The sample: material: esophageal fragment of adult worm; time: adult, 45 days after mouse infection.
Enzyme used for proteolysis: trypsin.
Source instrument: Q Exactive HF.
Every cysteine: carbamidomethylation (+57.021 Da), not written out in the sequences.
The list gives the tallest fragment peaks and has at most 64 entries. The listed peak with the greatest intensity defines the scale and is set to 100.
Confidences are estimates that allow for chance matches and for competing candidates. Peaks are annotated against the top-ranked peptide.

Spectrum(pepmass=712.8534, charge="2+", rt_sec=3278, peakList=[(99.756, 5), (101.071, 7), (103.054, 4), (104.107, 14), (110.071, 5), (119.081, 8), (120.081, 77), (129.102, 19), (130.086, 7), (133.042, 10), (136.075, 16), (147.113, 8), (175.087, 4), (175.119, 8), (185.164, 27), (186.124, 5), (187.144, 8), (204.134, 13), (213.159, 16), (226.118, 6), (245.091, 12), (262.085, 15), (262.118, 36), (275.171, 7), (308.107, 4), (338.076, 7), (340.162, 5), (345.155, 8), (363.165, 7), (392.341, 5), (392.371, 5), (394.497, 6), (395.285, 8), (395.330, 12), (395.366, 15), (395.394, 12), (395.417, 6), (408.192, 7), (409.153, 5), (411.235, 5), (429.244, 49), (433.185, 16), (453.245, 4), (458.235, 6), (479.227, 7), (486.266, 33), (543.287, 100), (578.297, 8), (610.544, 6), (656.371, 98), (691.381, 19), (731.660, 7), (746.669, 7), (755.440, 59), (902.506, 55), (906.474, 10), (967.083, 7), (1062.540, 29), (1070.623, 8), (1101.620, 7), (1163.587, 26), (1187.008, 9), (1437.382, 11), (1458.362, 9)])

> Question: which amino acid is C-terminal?
The residue is lysine (K).

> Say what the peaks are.
y1 147.11, y2 204.13, y3 275.17, y5 429.24, y6 486.27, y7 543.29, y8 656.37, y9 755.44, y10 902.51, y11 1062.54, y12 1163.59, b2 262.12, b3 363.17, y1-H2O 129.10, y1-NH3 130.09, y2-H2O 186.12, b2-NH3 245.09, b3-H2O 345.16, int. PGA 226.12, int. TC 262.09, int. CF 308.11, int. TCF 409.15, imm F 120.08, imm C(cam) 133.04

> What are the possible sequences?
#1 FNTCFVLGGPGAGK (0.99)
Likely interfering peptide: VIASVTQTGLCTSQLVACTK [z=3] - b2 213.16, y3 408.19, y4 479.23, y5 578.30, y6 691.38, y8 906.47